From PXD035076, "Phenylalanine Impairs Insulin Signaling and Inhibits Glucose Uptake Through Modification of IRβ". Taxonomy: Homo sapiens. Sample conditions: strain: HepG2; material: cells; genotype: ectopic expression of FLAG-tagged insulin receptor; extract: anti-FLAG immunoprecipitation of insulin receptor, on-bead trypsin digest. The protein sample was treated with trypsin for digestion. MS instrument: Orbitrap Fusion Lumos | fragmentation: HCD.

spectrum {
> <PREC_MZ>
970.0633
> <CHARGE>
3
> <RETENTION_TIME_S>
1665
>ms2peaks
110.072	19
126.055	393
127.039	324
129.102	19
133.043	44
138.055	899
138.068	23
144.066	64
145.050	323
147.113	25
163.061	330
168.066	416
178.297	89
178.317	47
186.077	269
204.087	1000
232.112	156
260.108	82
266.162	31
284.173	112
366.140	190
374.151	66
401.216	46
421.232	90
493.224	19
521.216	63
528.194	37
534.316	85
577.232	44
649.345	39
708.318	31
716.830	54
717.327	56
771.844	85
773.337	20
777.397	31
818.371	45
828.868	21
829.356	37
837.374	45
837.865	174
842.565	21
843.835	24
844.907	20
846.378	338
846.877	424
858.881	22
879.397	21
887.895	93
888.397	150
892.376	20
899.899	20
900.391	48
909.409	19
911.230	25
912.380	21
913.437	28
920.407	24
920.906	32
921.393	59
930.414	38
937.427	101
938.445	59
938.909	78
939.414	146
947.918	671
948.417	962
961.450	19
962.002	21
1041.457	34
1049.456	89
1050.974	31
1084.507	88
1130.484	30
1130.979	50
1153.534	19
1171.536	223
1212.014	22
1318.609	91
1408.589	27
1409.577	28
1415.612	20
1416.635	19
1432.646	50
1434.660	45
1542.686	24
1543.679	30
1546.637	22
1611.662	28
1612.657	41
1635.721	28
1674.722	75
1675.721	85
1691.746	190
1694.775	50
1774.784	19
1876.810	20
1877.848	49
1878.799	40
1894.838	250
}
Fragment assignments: y(1) at 147.113; y(2) at 284.173; y(3) at 421.232; y(4) at 534.316; y(5) at 649.345; y(6) at 777.397; y(7) at 937.427; y(8) at 1084.507; y(9) at 1171.536; y(10) at 1318.609; y(11) at 1432.646; y(11)²⁺ at 716.830; b(2) at 260.108; b(3) at 374.151; b(4) at 521.216; b(11) at 1408.589; b(12)²⁺ at 773.337; y(1)-H2O at 129.102; y(2)-H2O at 266.162; y(7)-NH3 at 920.407; y(9)-H2O at 1153.534; y(11)-NH3 at 1415.612; y(11)-NH3²⁺ at 708.318; a(1) at 133.043; a(2) at 232.112; a(4) at 493.224; ox HexNAc fragment at 138.055; ox HexNAc fragment at 144.066; ox HexNAc-2H2O at 168.066; ox HexNAc-H2O at 186.077; ox HexNAc at 204.087; ox HexHexNAc at 366.140; ox Hex2HexNAc at 528.194; Y0²⁺ at 846.378; Y1²⁺ at 947.918; Y2²⁺ at 1049.456; Y3²⁺ at 1130.484; Y0 at 1691.746; Y1 at 1894.838; immonium H at 110.072; y(11)²⁺ isotope at 717.327; Y0²⁺ isotope at 846.877; Y1²⁺ isotope at 948.417; Y3²⁺ isotope at 1130.979
Possible peptides: {"C(+57.02)VN(+1216.42)FSFC(+57.02)QDLHHK": "probable"}
Modifications: carbamidomethylation on C1, an N-glycan of composition HexNAc2Hex5 on N3 and carbamidomethylation on C7 | Explained intensity: 67% | From protein: Insulin receptor (INSR, P06213) | Observed mass: 2907.168 Da | Residues whose order the peaks leave open: C1-V2